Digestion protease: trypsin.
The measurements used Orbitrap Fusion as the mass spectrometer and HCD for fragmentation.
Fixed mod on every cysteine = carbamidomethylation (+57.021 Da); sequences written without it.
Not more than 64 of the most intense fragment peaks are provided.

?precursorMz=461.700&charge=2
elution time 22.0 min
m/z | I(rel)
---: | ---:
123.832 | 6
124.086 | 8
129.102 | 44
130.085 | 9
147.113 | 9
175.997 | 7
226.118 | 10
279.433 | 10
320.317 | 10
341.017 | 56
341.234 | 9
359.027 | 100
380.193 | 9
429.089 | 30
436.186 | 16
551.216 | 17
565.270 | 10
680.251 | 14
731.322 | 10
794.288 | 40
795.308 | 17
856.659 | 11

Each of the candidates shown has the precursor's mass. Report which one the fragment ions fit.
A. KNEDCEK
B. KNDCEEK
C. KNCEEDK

A, that is, KNEDCEK. Ion matches (b and y): 5 for A, 3 for B and 3 for C.

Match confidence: 0.99
Peak identities:
m/z 147.113: y1
m/z 436.186: y3
m/z 551.216: y4
m/z 680.251: y5
m/z 794.288: y6
m/z 129.102: y1-H2O
m/z 130.085: y1-NH3
m/z 226.118: b2-NH3